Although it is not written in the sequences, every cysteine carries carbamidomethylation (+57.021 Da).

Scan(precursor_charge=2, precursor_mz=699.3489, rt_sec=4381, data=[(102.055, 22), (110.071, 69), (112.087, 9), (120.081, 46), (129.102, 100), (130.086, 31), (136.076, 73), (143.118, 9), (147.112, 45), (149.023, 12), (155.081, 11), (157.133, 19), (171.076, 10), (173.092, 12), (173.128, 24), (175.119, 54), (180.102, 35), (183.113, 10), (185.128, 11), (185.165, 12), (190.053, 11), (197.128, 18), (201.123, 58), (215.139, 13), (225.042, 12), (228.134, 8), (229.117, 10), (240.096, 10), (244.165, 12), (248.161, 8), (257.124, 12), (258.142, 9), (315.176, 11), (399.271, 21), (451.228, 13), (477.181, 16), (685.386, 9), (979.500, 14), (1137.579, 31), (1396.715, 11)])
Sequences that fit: {"LM(ox)SASEILSSTSR": 0.90}
Explained intensity: 16% | Cleavages seen: 3 of 12 | Measured neutral mass: 1396.683 Da | Stretches of unproven order: L1-M2, S3-A4, S5-S12
Peak identities: 102.055 (imm(E)) | 112.087 (imm(R-NH3)) | 175.119 (y1) | 197.128 (b2-CH4SO) | 979.500 (y9) | 1137.579 (y11)

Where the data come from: organism=Schistosoma mansoni. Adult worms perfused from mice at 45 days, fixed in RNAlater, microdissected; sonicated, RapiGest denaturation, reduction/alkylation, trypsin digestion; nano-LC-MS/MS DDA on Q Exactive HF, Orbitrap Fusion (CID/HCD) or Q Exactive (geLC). enzyme=trypsin.